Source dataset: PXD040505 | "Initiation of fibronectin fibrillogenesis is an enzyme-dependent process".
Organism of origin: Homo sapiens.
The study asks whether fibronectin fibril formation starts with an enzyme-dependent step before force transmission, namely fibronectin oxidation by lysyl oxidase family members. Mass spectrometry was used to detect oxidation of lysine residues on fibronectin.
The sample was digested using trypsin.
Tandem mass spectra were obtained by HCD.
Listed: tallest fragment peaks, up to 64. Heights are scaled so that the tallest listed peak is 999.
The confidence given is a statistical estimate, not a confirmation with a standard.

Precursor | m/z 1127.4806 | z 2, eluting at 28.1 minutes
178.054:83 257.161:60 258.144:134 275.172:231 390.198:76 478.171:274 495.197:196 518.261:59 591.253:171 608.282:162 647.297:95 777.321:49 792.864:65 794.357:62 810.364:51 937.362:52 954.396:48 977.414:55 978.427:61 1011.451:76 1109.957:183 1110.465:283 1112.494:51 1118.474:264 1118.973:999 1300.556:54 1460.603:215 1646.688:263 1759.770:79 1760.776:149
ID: QDGH[+57.0215]LWC[+57.0215]STTSNYEQDQK, toss-up, 40% / QD[+57.0215]GHLWC[+57.0215]STTSNYEQDQK, long shot, 15% / [+57.0215]-QDGHLWC[+57.0215]STTSNYEQDQK, long shot, 15% / none of these, long shot, 30%
Precursor neutral mass: 2252.947 Da
Peak labels (top candidate):
178.054 83 ?
257.161 60 y2-H2O
258.144 134 y2-NH3
275.172 231 y2
390.198 76 y3
478.171 274 b4-NH3
495.197 196 b4
518.261 59 y4
591.253 171 b5-NH3
608.282 162 b5
647.297 95 y5
777.321 49 b6-NH3
792.864 65 ?
794.357 62 b6
810.364 51 y6
937.362 52 b7-NH3
954.396 48 b7
977.414 55 y15++
978.427 61 ?
1011.451 76 y8
1109.957 183 ?
1110.465 283 ?
1112.494 51 y9
1118.474 264 precursor-H2O++
1118.973 999 precursor-NH3++
1300.556 54 y11
1460.603 215 y12
1646.688 263 y13
1759.770 79 y14
1760.776 149 y14 iso1